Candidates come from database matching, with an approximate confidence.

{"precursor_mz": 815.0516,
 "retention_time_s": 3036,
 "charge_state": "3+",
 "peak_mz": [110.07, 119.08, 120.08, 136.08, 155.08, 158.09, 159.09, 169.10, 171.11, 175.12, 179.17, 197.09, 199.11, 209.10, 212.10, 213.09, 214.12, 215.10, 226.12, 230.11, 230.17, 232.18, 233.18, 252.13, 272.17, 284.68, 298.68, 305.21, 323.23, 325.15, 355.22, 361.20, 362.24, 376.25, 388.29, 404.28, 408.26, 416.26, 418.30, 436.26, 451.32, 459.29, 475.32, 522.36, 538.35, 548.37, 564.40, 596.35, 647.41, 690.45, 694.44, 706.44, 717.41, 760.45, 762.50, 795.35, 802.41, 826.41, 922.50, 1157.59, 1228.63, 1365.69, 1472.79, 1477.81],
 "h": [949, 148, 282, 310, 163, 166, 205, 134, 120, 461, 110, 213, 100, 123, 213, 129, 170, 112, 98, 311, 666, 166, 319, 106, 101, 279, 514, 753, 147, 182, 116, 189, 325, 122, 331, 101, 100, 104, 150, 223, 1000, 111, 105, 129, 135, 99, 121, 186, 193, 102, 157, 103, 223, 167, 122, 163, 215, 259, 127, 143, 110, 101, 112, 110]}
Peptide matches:
1. (+42.01)-ATQADLM(+15.99)ELDMAM(+15.99)EPDRK(+304.21) (confidence 25%)
2. (+42.01)-ATQADLMELDM(+15.99)AM(+15.99)EPDRK(+304.21) (confidence 25%)
3. (+42.01)-ATQADLM(+15.99)ELDM(+15.99)AMEPDRK(+304.21) (confidence 10%)
Neutral mass: 2442.133 Da
Explained peaks for the leading candidate:
| m/z | ion |
|---|---|
| 451.32 | y(1) |
| 305.21 | intact tag |
| 197.09 | b(2)-H2O |
| 325.15 | b(3)-H2O |
| 215.10 | b(2) |

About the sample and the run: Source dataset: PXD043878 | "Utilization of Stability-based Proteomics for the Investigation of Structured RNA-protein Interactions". The sample derives from Homo sapiens. Conditions of this sample: strain: LNCaP; material: nuclear lysate. The enzyme used for digestion was trypsin. Instrument: Orbitrap Exploris 480 (fragmentation by HCD).